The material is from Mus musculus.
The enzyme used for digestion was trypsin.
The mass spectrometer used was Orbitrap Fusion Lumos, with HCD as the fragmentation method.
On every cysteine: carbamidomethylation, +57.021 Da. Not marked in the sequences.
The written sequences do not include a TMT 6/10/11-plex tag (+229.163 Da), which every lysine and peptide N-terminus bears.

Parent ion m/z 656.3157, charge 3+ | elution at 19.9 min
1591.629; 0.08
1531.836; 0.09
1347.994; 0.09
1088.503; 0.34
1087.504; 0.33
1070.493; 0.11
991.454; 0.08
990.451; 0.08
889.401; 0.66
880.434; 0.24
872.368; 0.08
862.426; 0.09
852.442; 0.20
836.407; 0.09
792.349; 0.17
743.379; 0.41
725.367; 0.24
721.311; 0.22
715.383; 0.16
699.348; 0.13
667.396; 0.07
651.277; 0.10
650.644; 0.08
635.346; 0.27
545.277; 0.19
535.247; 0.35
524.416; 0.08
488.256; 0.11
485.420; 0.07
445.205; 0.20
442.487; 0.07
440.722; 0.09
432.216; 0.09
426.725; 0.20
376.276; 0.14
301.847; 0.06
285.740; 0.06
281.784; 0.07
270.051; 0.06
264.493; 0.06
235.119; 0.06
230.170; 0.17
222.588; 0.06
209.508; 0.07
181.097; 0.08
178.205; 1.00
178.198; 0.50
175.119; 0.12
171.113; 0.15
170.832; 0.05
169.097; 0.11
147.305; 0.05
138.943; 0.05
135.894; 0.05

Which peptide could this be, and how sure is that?
EEGPTHPTPAADSGSER
Match confidence: 99%
Also possible: none in contention

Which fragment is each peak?
* 169.097 = int. PA
* 175.119 = y1
* 230.170 = tag ion
* 235.119 = int. HP
* 440.722 = b6²⁺
* 445.205 = y9²⁺
* 488.256 = b2
* 535.247 = y5
* 545.277 = b3
* 650.644 = p-NH3³⁺
* 715.383 = a5
* 721.311 = y7
* 725.367 = b5-H2O
* 743.379 = b5
* 792.349 = y8
* 852.442 = a6
* 862.426 = b6-H2O
* 872.368 = y9-NH3
* 880.434 = b6
* 889.401 = y9
* 990.451 = y10
* 991.454 = y10 M+1
* 1087.504 = y11
* 1088.503 = y11 M+1

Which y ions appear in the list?
y1, y5, y7, y8, y9, y10 and y11.

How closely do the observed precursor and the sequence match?
Calculation gives m/z 656.3150, hence an error of +1.1 ppm.

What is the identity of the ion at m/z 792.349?
m/z 792.349, ion y8, the last 8 residues (AADSGSER), charge 1+.